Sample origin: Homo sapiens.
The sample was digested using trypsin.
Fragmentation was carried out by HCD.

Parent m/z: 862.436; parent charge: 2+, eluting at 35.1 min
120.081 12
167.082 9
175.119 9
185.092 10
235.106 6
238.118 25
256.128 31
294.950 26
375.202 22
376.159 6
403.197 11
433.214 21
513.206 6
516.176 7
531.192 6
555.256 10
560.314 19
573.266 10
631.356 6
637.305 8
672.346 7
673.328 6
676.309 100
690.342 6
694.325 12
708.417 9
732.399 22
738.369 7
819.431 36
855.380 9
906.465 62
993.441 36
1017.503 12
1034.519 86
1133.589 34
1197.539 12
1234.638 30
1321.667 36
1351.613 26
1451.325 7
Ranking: {"PSAFSTVQSSTAGNTLR": 0.99}
Modified residues: none; Elemental formula: C72H118N22O27; Share of listed intensity explained: 61%; Backbone bonds with an ion: 12 of 16; Source protein: Activating molecule in BECN1-regulated autophagy protein 1 (AMBRA1, Q9C0C7); Location: 368-384; Residues whose order the peaks leave open: P1-S2, G13-L16
Assignments:
* 120.081 = F immonium
* 167.082 = b2-H2O
* 175.119 = y1
* 185.092 = b2
* 235.106 = int(FS)
* 238.118 = b3-H2O
* 256.128 = b3
* 375.202 = a4
* 403.197 = b4
* 560.314 = y5
* 573.266 = b6-H2O
* 631.356 = y6
* 690.342 = b7
* 732.399 = y7
* 819.431 = y8
* 906.465 = y9
* 1017.503 = y10-NH3
* 1034.519 = y10
* 1133.589 = y11
* 1234.638 = y12
* 1321.667 = y13